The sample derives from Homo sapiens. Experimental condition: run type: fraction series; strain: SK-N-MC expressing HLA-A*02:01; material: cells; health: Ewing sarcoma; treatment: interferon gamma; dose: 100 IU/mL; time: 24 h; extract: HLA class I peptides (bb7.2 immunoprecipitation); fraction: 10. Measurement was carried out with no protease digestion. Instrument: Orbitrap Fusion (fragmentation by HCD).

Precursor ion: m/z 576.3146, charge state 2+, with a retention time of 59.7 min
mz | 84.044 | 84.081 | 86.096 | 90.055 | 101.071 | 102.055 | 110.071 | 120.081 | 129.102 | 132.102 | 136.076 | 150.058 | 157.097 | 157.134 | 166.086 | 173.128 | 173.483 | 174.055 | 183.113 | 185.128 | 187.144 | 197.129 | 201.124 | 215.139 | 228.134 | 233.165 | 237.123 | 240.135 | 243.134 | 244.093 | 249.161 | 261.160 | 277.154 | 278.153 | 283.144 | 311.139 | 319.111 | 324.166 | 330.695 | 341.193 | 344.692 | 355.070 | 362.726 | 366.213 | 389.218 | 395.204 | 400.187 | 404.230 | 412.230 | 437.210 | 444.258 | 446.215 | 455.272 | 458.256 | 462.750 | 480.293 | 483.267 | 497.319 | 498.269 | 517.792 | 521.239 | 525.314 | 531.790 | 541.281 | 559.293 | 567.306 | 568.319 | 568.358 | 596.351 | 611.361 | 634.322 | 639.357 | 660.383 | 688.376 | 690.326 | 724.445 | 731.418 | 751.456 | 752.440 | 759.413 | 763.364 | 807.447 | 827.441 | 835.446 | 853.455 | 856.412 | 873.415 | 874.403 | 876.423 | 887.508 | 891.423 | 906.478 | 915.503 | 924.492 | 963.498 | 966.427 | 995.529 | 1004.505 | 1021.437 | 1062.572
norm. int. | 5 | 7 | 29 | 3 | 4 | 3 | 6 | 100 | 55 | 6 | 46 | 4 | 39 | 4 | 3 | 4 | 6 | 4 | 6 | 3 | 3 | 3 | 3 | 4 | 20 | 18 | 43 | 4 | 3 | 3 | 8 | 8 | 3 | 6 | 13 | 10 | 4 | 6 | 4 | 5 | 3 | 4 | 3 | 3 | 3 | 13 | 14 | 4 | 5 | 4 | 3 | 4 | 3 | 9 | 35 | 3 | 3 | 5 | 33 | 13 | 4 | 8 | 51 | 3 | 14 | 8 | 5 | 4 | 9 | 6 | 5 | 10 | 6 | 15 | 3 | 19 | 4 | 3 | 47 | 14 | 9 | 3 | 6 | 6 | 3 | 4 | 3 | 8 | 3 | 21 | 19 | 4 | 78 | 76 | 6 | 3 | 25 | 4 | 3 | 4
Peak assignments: 86.096 is immonium L/I, 90.055 is y1, 120.081 is immonium F, 129.102 is a2, 136.076 is immonium Y, 157.097 is b2, 157.134 is int AI-CO, 185.128 is int AI, 228.134 is b3, 237.123 is y2, 249.161 is int IY-CO, 277.154 is int IY, 283.144 is int YF-CO, 311.139 is int YF, 341.193 is int PSR, 400.187 is y3, 412.230 is int APSR, 458.256 is b9^2, 462.750 is y8^2, 498.269 is y9^2, 525.314 is int PSRAI, 531.790 is b10^2, 567.306 is precursor-H2O^2, 568.319 is b6, 611.361 is a7, 639.357 is b7, 688.376 is int PSRAIY, 724.445 is a8, 752.440 is b8, 827.441 is y7, 887.508 is a9, 906.478 is y8-H2O, 915.503 is b9, 924.492 is y8, 995.529 is y9, 1062.572 is b10
Best candidate: GVAPSRAIYFA (confidence 99%)
Mods: none; Calculated monoisotopic mass: 1150.6135 Da; Precursor error: +1.0 ppm; Matched intensity: 72%; Backbone bonds with an ion: 8 of 10; Source protein: Solute carrier family 25 member 36 (SLC25A36, Q96CQ1); Position in protein: 90-100
Likely co-fragmented peptide: FLQELNEKM/2 at m/z 576.29, with 150.058 is y1, 261.160 is b2, 278.153 is y2, 389.218 is b3, 521.239 is y4, 634.322 is y5, 763.364 is y6, 891.423 is y7, 1004.505 is y8